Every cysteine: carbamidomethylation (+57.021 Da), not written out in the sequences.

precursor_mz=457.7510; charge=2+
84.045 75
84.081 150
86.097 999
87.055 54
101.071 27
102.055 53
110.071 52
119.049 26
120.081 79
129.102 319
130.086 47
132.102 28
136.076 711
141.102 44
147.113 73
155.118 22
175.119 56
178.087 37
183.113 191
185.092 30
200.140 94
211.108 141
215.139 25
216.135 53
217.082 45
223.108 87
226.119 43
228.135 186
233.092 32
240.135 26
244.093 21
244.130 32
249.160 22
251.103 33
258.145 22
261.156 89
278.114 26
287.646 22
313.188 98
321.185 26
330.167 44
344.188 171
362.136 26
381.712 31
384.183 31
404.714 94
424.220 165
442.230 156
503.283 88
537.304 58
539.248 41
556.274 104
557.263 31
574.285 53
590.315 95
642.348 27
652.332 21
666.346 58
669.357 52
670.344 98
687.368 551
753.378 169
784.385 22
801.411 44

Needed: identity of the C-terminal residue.
The residue is lysine (K).

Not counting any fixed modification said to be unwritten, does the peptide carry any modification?
Yes. The peptide carries the following: deamidation on N5.

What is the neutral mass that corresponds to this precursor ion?
Computed: 913.487 Da. Method: (m/z − 1.00728) × 2.

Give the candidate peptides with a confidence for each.
LNPIN[+0.9840]TNK
Probability correct: 0.95
Could also be: LNPINTN[+0.9840]K, 0.05
Positional isomers that this scan does not fully resolve.

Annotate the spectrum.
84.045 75 ?
84.081 150 imm. K-NH3
86.097 999 imm. L/I
87.055 54 imm. N
101.071 27 ?
102.055 53 ?
110.071 52 ?
119.049 26 ?
120.081 79 ?
129.102 319 y1-H2O
130.086 47 y1-NH3
132.102 28 ?
136.076 711 ?
141.102 44 ?
147.113 73 y1
155.118 22 ?
175.119 56 ?
178.087 37 ?
183.113 191 ?
185.092 30 ?
200.140 94 a2
211.108 141 b2-NH3
215.139 25 ?
216.135 53 ?
217.082 45 N[+0.9840]T internal
223.108 87 ?
226.119 43 ?
228.135 186 b2
233.092 32 ?
240.135 26 ?
244.093 21 ?
244.130 32 y2-NH3
249.160 22 ?
251.103 33 ?
258.145 22 ?
261.156 89 y2
278.114 26 ?
287.646 22 ?
313.188 98 ?
321.185 26 ?
330.167 44 IN[+0.9840]T internal
344.188 171 y6 2+
362.136 26 ?
381.712 31 ?
384.183 31 ?
404.714 94 ?
424.220 165 ?
442.230 156 ?
503.283 88 ?
537.304 58 ?
539.248 41 ?
556.274 104 ?
557.263 31 ?
574.285 53 ?
590.315 95 y5
642.348 27 ?
652.332 21 ?
666.346 58 ?
669.357 52 y6-H2O
670.344 98 y6-NH3
687.368 551 y6
753.378 169 ?
784.385 22 y7-NH3
801.411 44 y7

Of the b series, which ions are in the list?
b2.

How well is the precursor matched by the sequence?
By calculation the m/z is 457.7507, which means an error of +0.6 ppm.

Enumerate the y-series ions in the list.
y1, y2, y5, y6 and y7.